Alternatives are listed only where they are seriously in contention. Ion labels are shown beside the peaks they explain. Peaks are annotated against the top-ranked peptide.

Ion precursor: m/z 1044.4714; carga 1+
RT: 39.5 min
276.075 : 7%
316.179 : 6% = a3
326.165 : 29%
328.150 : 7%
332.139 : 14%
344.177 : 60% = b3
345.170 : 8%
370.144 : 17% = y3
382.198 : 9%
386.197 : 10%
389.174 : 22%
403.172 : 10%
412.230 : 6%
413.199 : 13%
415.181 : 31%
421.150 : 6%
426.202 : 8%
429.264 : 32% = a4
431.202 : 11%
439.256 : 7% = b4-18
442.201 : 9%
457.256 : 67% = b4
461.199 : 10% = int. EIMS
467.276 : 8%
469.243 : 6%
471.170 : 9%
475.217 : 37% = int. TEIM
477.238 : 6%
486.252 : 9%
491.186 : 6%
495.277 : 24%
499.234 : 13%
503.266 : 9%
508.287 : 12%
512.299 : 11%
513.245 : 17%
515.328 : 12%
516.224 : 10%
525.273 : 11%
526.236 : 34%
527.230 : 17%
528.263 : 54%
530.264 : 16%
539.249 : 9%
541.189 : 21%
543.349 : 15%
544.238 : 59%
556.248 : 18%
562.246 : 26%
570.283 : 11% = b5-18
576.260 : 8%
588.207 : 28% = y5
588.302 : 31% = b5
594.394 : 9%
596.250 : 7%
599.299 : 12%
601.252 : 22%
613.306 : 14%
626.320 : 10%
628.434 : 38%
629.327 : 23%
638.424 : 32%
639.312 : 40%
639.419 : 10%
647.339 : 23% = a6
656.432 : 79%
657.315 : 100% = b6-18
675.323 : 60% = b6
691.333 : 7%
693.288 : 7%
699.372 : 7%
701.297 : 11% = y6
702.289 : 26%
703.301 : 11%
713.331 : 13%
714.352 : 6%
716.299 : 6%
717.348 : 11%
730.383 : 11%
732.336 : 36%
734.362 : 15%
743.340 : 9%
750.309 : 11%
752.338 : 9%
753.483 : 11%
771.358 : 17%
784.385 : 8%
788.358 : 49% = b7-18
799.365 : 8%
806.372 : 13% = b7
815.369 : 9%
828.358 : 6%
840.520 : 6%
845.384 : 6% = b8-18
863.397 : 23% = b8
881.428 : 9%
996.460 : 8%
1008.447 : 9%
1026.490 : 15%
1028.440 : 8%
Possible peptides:
1. LTEIMSMGY, 0.99
Formula: C45H73N9O15S2
Intensity explained: 32%
Bonds covered: 6 of 8
Taxon: Homo sapiens
Precursor neutral mass: 1043.464 Da
Order taken from the database: L1-E3
Likely co-fragmented peptide: KIISTLPSW/1 at m/z 1044.60, with y3 389.174, b5 543.349, b6 656.432, b7 753.483, b8 840.520

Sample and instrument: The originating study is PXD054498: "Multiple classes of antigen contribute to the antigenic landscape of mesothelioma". Derived from Homo sapiens. Recorded for this sample: material: pleural effusion cells; clinical group: epithelioid malignant pleural mesothelioma; extract: HLA class I peptides (W6/32 immunoprecipitation). Data were acquired on peptides that had not been treated with a protease. Recorded on Bruker Daltonics timsTOF series.